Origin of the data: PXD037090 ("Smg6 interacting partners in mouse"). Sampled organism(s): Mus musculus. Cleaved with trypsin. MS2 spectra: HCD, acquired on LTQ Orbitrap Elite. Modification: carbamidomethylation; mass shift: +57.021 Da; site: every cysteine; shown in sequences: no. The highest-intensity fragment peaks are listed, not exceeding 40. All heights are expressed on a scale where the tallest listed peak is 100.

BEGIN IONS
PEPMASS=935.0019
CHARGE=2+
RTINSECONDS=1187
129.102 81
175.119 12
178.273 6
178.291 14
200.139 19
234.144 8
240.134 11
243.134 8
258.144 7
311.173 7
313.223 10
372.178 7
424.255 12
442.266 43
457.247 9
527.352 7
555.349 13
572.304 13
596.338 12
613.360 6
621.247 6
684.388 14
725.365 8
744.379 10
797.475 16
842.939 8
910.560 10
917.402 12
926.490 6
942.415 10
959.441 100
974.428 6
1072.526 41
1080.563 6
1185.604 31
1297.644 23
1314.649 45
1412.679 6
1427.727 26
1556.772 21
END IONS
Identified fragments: 200.139 is AK internal, 240.134 is KE-H2O internal, 243.134 is EI internal, 258.144 is KE internal, 313.223 is b3, 372.178 is EIE internal, 424.255 is b4-H2O, 442.266 is b4, 527.352 is a5, 555.349 is b5, 621.247 is y5, 684.388 is b6, 797.475 is b7, 842.939 is y14^2, 910.560 is b8, 926.490 is parent-NH3^2, 942.415 is y8-NH3, 959.441 is y8, 1072.526 is y9, 1185.604 is y10, 1314.649 is y11, 1427.727 is y12, 1556.772 is y13
Putative peptide: IAKEIEIIPLQRDDES [0.99]
Mods: none; Error: +0.1 ppm; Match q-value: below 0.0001; Precursor neutral mass: 1867.989 Da; Order not shown by the fragments: I1-A2, P9-Q11, R12-S16